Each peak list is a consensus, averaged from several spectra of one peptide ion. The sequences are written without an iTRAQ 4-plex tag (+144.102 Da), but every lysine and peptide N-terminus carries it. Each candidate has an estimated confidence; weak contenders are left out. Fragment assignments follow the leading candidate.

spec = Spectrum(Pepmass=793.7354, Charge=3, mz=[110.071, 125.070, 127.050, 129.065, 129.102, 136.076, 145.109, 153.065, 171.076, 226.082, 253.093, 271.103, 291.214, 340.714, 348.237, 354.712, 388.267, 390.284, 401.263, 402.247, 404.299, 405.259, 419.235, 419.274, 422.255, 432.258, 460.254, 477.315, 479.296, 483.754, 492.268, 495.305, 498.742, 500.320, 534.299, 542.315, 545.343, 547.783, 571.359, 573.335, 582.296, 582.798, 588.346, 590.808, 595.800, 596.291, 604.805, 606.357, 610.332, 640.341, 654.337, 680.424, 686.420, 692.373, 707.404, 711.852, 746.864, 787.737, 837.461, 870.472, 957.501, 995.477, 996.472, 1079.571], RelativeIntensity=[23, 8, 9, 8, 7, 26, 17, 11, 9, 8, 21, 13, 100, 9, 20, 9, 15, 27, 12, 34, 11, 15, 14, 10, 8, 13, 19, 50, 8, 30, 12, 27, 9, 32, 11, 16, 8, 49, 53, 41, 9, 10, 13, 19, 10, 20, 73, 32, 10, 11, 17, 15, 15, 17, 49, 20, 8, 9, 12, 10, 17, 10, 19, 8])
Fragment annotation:
| m/z | ion |
|---|---|
| 110.071 | H immonium |
| 136.076 | Y immonium |
| 145.109 | cleaved tag |
| 291.214 | y1+ |
| 354.712 | b5++ |
| 390.284 | y2+ |
| 419.235 | b6++ |
| 477.315 | y3+ |
| 483.754 | b7++ |
| 500.320 | b3+ |
| 547.783 | b8++ |
| 571.359 | b4+ |
| 588.346 | y4-H2O+ |
| 595.800 | b9-H2O++ |
| 596.291 | b9-NH3++ |
| 604.805 | b9++ |
| 606.357 | y4+ |
| 654.337 | b10++ |
| 707.404 | y5+ |
| 711.852 | b11++ |
| 746.864 | b12-NH3++ |
| 787.737 | precursor-H2O+++ |
| 837.461 | b6+ |
| 870.472 | y6+ |
| 957.501 | y7+ |
Putative peptide: LLEAHEEQNVDSYTESVK
Match confidence: 0.99
Formula: C97[13C]6H163N25[15N]2O37
Theoretical neutral mass: 2378.1845 Da
Intensity explained: 57%
Cleavages seen: 15 of 17
Stretches of unproven order: L1-E3

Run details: The material is from Plasmodium falciparum. Dissociation method: HCD.